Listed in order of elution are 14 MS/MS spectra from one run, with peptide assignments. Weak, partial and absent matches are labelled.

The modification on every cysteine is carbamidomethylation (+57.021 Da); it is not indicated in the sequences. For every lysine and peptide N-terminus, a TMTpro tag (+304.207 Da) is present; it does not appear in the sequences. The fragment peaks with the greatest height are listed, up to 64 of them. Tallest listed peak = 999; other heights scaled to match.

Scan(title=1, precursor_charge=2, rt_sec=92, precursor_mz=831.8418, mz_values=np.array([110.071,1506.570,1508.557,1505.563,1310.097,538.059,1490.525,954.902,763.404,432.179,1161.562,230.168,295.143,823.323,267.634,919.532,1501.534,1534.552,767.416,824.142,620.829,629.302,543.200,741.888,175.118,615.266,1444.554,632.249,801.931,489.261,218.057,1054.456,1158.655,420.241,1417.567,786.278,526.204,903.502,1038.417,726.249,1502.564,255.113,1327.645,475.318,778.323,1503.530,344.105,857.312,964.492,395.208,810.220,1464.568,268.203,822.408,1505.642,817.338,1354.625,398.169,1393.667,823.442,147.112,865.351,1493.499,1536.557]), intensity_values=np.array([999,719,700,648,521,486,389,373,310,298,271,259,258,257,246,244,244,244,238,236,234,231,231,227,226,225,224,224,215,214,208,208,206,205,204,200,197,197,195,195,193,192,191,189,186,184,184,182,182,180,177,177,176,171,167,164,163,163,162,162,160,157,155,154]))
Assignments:
175.118 → y1
778.323 → y7
823.323 → p-NH3(2+)
1038.417 → y9
Possible sequences:
- CCMENSQGCGR 90%

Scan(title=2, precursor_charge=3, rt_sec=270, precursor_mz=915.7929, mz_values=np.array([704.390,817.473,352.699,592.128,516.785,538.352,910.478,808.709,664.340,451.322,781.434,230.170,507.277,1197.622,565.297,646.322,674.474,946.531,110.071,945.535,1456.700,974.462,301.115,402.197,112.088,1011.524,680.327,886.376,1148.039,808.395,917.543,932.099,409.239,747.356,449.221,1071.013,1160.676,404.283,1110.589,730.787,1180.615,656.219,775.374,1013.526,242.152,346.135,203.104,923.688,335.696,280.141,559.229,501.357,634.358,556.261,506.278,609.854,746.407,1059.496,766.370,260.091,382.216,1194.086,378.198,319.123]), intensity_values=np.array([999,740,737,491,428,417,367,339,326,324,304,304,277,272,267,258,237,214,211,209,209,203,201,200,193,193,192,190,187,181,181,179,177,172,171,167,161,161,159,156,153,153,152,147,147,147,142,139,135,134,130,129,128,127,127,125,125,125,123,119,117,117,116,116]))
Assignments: no ion series assigned
Possible sequences: no reliable match

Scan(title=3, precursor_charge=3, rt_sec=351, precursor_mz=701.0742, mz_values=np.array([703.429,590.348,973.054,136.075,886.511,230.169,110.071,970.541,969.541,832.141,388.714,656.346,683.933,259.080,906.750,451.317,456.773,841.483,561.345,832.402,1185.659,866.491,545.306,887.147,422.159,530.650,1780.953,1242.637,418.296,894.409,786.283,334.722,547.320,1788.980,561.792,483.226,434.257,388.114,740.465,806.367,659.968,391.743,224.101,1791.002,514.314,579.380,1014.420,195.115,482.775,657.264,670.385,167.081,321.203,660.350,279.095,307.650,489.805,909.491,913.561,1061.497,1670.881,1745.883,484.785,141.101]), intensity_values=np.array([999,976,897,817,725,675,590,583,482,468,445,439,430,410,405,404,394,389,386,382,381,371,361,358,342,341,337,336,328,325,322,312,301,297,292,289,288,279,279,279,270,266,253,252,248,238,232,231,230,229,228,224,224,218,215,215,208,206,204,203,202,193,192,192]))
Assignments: no ion series assigned
Possible sequences: unknown

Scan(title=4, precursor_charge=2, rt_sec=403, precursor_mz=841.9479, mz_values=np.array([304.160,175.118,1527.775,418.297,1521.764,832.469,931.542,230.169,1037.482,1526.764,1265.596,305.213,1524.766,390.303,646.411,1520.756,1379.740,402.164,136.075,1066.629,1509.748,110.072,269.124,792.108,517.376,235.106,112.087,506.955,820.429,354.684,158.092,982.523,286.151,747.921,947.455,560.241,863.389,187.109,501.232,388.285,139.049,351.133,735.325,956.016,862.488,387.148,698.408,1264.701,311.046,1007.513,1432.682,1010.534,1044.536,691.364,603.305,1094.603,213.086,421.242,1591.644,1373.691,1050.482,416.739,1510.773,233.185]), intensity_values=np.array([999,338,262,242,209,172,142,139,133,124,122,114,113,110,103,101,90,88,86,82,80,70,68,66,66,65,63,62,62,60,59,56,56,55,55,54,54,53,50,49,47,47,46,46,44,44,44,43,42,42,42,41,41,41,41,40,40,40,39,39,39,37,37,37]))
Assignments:
112.087 → imm. R-NH3
136.075 → imm. Y
158.092 → y1-NH3
175.118 → y1
235.106 → internal-YA
286.151 → y2-H2O
304.160 → y2
305.213 → cleaved tag
390.303 → a1
402.164 → y3-NH3
418.297 → b1
501.232 → y4-NH3
646.411 → b3
735.325 → y6-NH3
832.469 → b5
931.542 → b6
1037.482 → y9
1094.603 → b7
1264.701 → b9
1265.596 → y11
1379.740 → b10
Possible sequences:
- LVEGEVYAVDER 99%

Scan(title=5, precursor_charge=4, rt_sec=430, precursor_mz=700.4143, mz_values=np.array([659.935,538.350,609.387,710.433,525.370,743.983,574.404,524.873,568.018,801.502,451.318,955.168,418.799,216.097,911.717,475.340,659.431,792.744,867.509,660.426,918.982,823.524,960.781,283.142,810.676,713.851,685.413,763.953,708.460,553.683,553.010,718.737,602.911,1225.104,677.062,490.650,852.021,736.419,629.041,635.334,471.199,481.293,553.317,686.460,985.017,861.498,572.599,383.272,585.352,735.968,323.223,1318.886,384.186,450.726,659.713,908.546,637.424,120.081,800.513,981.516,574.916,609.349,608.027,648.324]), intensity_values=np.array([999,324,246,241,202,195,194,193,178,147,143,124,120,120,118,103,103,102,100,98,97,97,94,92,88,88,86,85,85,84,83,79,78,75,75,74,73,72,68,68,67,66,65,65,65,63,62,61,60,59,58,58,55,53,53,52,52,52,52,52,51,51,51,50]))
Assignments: no ion series assigned
Possible sequences: none found

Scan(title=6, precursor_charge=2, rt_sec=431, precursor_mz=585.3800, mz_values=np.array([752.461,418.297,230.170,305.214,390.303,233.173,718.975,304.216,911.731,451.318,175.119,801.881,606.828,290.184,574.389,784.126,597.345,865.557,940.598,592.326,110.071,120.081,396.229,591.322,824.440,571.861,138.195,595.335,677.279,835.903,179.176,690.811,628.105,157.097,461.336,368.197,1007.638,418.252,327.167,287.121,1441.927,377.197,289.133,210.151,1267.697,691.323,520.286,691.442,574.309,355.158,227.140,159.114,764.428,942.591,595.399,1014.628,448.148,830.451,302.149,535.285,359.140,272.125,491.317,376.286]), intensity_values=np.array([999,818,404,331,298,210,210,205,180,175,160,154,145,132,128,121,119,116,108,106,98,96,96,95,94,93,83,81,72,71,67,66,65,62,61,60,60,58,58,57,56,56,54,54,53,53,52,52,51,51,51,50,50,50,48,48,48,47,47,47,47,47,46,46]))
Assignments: no ion series assigned
Possible sequences: unknown

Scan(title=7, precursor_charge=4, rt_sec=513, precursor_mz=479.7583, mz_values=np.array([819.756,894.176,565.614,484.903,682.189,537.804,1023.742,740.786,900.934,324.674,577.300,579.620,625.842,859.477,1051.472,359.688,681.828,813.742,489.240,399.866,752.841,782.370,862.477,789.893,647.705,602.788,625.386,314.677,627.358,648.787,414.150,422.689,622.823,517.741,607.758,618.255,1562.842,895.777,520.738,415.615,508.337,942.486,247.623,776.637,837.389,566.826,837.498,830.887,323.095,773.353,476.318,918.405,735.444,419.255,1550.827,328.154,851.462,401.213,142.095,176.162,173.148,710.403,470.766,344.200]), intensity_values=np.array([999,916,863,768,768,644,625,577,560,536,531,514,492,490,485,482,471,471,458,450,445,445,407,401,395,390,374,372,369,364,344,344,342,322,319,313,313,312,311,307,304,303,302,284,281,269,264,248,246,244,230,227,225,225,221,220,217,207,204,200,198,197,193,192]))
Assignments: no ion series assigned
Possible sequences: no confident match

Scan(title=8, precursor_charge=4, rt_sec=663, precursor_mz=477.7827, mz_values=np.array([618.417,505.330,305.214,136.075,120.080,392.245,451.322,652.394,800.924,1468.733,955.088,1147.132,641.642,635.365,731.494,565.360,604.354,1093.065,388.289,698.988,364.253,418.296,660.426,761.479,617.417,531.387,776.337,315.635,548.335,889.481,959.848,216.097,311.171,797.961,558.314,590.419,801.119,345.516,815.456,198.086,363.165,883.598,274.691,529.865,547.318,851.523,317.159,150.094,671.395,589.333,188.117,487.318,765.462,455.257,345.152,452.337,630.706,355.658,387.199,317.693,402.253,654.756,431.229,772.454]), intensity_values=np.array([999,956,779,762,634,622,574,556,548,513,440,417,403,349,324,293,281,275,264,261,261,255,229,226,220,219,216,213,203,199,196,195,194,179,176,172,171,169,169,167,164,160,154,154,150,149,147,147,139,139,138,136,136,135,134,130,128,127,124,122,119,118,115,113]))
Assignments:
120.080 → imm. F
136.075 → imm. Y
198.086 → internal-NT-H2O
216.097 → internal-NT
305.214 → cleaved tag
317.693 → y3-H2O(2+)
345.152 → internal-NTF-H2O
363.165 → internal-NTF
364.253 → a1
392.245 → b1
451.322 → y1
487.318 → b2-H2O
505.330 → b2
548.335 → y2-NH3
565.360 → y2
590.419 → a3
618.417 → b3
635.365 → y3-NH3
652.394 → y3
731.494 → b4
815.456 → y4
Possible sequences:
- SLIINTFYSNK 99%

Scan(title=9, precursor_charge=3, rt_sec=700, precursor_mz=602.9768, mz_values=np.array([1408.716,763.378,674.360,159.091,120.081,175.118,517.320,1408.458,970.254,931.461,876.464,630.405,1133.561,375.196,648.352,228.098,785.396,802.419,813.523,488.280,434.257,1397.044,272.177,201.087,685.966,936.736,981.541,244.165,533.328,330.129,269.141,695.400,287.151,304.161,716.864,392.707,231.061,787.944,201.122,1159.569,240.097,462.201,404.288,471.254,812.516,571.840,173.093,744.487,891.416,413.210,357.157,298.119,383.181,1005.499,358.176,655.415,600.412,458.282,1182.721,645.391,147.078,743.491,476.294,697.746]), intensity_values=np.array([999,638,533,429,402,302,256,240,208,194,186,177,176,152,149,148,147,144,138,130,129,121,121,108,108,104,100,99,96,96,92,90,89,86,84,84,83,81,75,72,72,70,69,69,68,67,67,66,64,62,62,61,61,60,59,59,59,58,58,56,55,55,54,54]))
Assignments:
159.091 → imm. W
173.093 → internal-AE-CO
175.118 → y1
201.087 → internal-AE
231.061 → internal-DD
304.161 → y2
330.129 → internal-VDD
358.176 → y3-NH3
375.196 → y3
392.707 → y6-H2O(2+)
434.257 → b1
471.254 → y4-NH3
488.280 → y4
533.328 → b2
648.352 → b3
674.360 → y5
763.378 → b4
785.396 → y6-NH3
802.419 → y6
876.464 → b5
931.461 → y7
1005.499 → b6
1133.561 → b7
1159.569 → y9
Possible sequences:
- EVDDLEQWIAER 99%

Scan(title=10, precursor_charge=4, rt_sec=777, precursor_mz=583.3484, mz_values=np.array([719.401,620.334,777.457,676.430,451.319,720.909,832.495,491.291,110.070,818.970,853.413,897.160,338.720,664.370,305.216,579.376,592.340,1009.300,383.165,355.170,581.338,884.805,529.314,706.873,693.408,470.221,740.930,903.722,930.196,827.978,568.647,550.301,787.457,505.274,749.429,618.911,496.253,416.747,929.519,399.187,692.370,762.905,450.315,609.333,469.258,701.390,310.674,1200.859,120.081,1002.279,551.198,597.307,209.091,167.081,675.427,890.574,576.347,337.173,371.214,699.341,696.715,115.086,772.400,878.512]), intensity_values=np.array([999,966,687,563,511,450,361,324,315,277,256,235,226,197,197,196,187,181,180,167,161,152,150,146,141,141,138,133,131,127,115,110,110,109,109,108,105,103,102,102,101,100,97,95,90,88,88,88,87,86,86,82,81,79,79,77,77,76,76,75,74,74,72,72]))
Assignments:
110.070 → imm. H
305.216 → cleaved tag
338.720 → y3(2+)
383.165 → internal-GSTH
451.319 → y1
491.291 → b1
579.376 → y2
592.340 → a2
620.334 → b2
664.370 → b9(2+)
676.430 → y3
693.408 → y10(2+)
701.390 → b3-H2O
719.401 → b3
720.909 → b10(2+)
740.930 → y11-H2O(2+)
777.457 → b11(2+)
818.970 → b12-H2O(2+)
827.978 → b12(2+)
832.495 → b4
890.574 → y5
Possible sequences:
- WEVLIGSTHILTPQK 99%

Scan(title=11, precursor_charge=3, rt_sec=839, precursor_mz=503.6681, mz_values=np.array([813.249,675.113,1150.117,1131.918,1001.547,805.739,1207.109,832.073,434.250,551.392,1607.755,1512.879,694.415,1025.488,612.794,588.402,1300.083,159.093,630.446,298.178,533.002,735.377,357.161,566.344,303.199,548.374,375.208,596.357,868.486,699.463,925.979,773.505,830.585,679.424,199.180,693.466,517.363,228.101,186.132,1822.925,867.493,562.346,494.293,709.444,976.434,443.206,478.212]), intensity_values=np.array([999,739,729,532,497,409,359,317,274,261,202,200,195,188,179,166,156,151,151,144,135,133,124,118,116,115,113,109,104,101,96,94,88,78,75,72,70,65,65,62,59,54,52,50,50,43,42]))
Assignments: no ion series assigned
Possible sequences: none found

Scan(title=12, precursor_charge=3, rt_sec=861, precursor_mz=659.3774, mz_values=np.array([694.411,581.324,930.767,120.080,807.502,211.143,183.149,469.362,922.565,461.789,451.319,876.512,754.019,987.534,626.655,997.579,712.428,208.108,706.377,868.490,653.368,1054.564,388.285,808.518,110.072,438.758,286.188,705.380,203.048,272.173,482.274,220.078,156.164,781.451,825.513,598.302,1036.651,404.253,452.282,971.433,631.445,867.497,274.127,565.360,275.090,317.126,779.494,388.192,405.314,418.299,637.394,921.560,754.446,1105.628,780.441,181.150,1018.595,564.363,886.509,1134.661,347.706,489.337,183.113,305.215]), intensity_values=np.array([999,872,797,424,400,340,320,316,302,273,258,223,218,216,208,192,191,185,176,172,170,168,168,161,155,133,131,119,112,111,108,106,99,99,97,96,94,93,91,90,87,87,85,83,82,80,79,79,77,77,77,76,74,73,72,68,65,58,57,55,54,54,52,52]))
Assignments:
120.080 → imm. F
305.215 → cleaved tag
451.319 → y1
452.282 → b1
461.789 → y5(2+)
565.360 → y2
581.324 → b2
653.368 → p-H2O(3+)
694.411 → b3
712.428 → y3
779.494 → a4
807.502 → b4
825.513 → y4
922.565 → y5
1054.564 → b6
Possible sequences:
- FELLCSPLFNK 99%

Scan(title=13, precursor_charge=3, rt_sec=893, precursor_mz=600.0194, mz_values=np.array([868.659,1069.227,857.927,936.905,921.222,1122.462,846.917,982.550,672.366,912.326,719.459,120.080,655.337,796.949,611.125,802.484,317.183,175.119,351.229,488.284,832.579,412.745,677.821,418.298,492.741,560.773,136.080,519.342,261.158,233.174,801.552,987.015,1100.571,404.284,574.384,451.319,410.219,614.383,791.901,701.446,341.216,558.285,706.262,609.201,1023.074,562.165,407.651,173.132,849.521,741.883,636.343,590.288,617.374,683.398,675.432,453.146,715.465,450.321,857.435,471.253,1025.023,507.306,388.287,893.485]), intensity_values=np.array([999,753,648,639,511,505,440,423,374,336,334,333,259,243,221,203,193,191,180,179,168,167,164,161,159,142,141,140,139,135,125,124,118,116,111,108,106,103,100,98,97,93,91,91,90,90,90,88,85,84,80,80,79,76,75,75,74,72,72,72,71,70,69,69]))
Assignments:
120.080 → imm. F
175.119 → y1
410.219 → y7(2+)
418.298 → b1
471.253 → y4-NH3
488.284 → y4
519.342 → b2
558.285 → y5-NH3
655.337 → y6-NH3
672.366 → y6
701.446 → b4-H2O
719.459 → b4
Possible sequences:
- LTVTLFFPSAIER 90%

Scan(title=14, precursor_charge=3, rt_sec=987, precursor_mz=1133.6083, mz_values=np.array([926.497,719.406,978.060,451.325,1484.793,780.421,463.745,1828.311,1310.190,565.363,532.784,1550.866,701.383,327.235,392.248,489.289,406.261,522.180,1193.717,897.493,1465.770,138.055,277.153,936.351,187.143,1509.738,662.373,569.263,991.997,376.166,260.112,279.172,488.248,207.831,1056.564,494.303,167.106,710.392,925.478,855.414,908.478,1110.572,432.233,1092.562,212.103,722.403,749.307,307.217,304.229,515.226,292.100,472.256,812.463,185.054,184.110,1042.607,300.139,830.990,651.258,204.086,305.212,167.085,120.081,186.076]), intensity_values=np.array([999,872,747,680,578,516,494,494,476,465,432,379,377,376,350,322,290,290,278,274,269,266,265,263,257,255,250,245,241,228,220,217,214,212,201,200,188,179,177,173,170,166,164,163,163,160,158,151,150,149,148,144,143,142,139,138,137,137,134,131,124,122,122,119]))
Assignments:
120.081 → imm. F
392.248 → b1
451.325 → y1
488.248 → internal-PNYL
565.363 → y2
662.373 → y3-NH3
722.403 → b4
908.478 → b6-H2O
926.497 → b6
1056.564 → y6
1092.562 → b8-H2O
1110.572 → b8
1550.866 → b12
Possible sequences:
- SQTTGFPSLITIFSAPNYLDVYNNK 90%

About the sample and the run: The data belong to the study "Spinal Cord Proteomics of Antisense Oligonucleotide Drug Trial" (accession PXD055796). Sample organism: Homo sapiens. The sample: run type: fraction series; material: spinal cord tissue; extract: high-pH reversed-phase peptide fraction; fraction: 43. Enzyme: trypsin. Instrument: Orbitrap Astral; fragmentation: HCD.